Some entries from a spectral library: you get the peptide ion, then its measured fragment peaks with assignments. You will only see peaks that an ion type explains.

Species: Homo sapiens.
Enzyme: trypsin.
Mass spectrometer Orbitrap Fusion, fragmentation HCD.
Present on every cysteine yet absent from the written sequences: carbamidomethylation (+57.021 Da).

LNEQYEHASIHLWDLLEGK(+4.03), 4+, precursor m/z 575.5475
133.127 26 y1-18
136.076 34 imm. Y
159.091 33 imm. W
208.159 60 y2
209.103 14 int(HA)
211.108 28 b2-17
216.097 21 int(NE-28)
228.134 22 b2
244.093 25 int(NE)
319.191 35 y3-18
337.201 31 y3
372.151 22 int(NEQ)
415.198 24 int(LWD)
450.286 18 y4
557.811 28 y9(2+)
563.374 31 y5
678.398 51 y6
693.397 29 y12(2+)
718.359 48 b12(2+)
761.923 35 y13(2+)
802.874 14 b13-17(2+)
826.442 18 y14(2+)
864.476 100 y7
868.907 20 b14(2+)
907.976 29 y15(2+)
963.493 17 y16-17(2+)
977.561 46 y8
1054.466 14 b9-18
1055.461 20 b9-17
1072.474 17 b9
1114.621 25 y9
Match confidence: very strong, 99%

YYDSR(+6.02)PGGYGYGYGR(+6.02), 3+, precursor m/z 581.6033
136.076 100 imm. Y
181.140 4 y1
221.133 3 y2-17
250.161 3 int(SR(+6.02))
299.139 29 a2
365.188 5 int(DSR(+6.02))
458.242 11 y4
526.749 6 y10(2+)
607.802 4 y11(2+)
651.325 79 y12(2+)
674.297 3 b5-17
678.331 11 y6
691.314 4 b5
699.832 5 y13-18(2+)
700.325 4 y13-17(2+)
708.838 81 y13(2+)
781.363 7 y14-18(2+)
790.369 43 y14(2+)
790.870 52 y14(2+) 13C
902.413 3 b8
955.448 4 y9
1052.485 22 y10
Match confidence: very strong, 99%